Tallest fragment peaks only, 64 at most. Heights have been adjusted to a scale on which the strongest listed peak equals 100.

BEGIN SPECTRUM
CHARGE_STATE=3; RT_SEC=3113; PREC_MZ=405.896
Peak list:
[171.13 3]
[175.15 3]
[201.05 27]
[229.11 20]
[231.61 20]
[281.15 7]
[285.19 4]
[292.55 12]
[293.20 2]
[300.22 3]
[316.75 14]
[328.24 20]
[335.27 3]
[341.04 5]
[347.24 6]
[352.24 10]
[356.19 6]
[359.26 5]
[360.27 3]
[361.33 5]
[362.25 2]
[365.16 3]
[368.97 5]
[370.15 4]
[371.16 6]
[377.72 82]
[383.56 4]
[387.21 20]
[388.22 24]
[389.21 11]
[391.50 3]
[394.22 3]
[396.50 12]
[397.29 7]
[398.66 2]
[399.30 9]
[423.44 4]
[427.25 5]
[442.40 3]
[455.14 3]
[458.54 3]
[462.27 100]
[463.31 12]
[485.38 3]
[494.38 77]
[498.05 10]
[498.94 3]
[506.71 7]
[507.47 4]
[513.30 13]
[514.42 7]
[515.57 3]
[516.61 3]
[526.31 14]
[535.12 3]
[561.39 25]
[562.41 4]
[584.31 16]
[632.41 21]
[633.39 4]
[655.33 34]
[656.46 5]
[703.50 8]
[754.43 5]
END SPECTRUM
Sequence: DIAAAAAAVPAFK - 99%
Modified residues: none; Formula: C56H90N14O16; Intensity explained: 76%; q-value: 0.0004; Order taken from the database: D1-I2, A11-K13
Interpreted peaks: 365.16 [y3+], 462.27 [y4+], 231.61 [y4++], 561.39 [y5+], 632.41 [y6+], 316.75 [y6++], 703.50 [y7+], 352.24 [y7++], 388.22 [y8++], 494.38 [y11++], 229.11 [b2+], 300.22 [b3+], 371.16 [b4+], 513.30 [b6+], 584.31 [b7+], 292.55 [b7++], 655.33 [b8+], 328.24 [b8++], 754.43 [b9+], 377.72 [b9++], 347.24 [y3-H2O+], 526.31 [b12-H2O++], 201.05 [a2+], 463.31 [y4+ isotope], 562.41 [y5+ isotope], 633.39 [y6+ isotope], 656.46 [b8+ isotope]

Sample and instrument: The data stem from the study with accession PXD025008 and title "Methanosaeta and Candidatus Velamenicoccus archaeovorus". The sample: run type: fraction series; organism: Methanosaeta and Candidatus Velamenicoccus archaeovorus (enrichment culture); material: cells; medium: methanogenic medium with limonene as carbon source; fraction: gel slice 10. Protein cleavage by trypsin. The measurements used LTQ Orbitrap Velos as the mass spectrometer and CID for fragmentation. Fragments were measured at unit resolution, so match them within 0.5 m/z.